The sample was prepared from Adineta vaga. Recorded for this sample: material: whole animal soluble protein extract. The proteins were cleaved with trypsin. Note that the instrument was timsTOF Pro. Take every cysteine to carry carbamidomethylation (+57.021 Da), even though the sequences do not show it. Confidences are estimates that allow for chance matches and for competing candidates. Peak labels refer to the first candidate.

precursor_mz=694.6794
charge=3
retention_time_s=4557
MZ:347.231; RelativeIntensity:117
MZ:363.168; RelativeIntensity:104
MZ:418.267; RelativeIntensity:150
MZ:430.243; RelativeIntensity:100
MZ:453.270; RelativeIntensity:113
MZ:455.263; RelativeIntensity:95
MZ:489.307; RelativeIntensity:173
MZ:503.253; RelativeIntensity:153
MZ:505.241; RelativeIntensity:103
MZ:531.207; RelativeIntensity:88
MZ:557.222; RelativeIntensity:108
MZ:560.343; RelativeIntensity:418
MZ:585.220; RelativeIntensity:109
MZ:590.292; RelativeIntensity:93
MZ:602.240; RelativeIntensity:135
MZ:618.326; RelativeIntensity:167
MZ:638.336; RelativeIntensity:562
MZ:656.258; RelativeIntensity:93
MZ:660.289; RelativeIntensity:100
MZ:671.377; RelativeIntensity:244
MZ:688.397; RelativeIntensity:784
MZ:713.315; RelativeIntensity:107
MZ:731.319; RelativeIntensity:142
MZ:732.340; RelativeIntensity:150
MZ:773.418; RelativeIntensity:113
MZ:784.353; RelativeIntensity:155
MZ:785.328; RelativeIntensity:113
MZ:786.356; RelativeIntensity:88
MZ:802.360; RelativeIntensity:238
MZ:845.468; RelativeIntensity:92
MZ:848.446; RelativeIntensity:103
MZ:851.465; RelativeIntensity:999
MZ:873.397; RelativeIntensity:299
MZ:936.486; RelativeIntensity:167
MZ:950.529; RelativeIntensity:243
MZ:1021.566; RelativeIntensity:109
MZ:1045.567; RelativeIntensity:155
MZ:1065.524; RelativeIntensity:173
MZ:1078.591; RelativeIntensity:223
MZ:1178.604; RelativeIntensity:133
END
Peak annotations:
m/z 347.231: y3+ +LSK
m/z 418.267: y4+ +A
m/z 489.307: y5+ +A
m/z 560.343: y6+ +A
m/z 688.397: y7+ +Q
m/z 851.465: y8+ +Y
m/z 950.529: y9+ +V
m/z 1021.566: y10+ +A
m/z 1078.591: y11+ +G
m/z 660.289: b6+
m/z 731.319: b7+ +A
m/z 802.360: b8+ +A
m/z 873.397: b9+ +A
m/z 671.377: y7-NH3+
m/z 713.315: b7-H2O+
m/z 784.353: b8-H2O+
m/z 785.328: b8-NH3+
m/z 363.168: internal YQA
Likeliest peptide: SLNTDEAAAMGAVYQAAALSK
Reliability: 0.65
Lower-ranked matches: SLNTDEAAAMGAVYQAAAISK 0.35
These differ only by I and L, which have the same mass.
Observed mass: 2081.016 Da
Probably mixed in: LPLEYTLEWPK (2+), giving y3+ 430.243, b4+ 453.270, y6+ 773.418, y7+ 936.486, y8+ 1065.524